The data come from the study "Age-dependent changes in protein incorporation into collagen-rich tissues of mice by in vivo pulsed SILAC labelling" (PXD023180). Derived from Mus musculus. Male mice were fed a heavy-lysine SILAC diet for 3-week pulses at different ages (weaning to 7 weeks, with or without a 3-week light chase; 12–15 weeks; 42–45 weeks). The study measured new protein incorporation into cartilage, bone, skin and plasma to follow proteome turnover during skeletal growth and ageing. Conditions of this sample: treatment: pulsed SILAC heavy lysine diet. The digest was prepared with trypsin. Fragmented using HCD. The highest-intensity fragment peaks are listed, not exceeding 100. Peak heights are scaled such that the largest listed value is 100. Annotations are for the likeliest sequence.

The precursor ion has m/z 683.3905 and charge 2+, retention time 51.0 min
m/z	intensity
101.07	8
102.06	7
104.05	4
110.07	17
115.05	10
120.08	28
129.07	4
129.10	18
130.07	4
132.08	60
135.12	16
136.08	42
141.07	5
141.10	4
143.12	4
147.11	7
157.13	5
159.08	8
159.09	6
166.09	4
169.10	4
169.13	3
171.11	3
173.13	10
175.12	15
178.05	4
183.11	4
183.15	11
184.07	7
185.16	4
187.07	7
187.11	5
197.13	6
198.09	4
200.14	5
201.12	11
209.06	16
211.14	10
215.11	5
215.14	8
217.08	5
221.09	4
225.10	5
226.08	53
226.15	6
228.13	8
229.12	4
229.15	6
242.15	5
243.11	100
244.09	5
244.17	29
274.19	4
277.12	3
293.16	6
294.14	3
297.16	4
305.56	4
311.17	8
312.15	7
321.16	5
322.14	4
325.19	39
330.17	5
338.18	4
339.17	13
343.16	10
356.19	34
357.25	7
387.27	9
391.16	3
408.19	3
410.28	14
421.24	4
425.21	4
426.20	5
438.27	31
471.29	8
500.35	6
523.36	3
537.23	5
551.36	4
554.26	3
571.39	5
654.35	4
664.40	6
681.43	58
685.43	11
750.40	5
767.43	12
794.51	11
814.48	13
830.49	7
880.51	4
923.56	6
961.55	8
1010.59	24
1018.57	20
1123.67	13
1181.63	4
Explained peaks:
- 101.07: immonium Q
- 102.06: immonium E
- 129.10: y1-H2O
- 147.11: y1
- 215.11: a2
- 225.10: b2-H2O
- 226.08: b2-NH3
- 226.15: y2-H2O
- 243.11: b2
- 244.17: y2
- 312.15: int(LSE-H2O)
- 325.19: int(PLN)
- 330.17: int(LSE)
- 338.18: b3-H2O
- 339.17: b3-NH3
- 356.19: b3
- 357.25: y3
- 425.21: b4-H2O
- 426.20: b4-NH3
- 438.27: int(IPLN)
- 471.29: y4
- 554.26: b5-H2O
- 664.40: y6-NH3
- 681.43: y6
- 794.51: y7
- 923.56: y8
- 1010.59: y9
- 1123.67: y10
Likeliest peptide: NQLSEIPLNLPK - near certain
Modified residues: none
Elemental formula: C61H104N16O19
Explained intensity: 46%
Peptide ends: one end was not made by the enzyme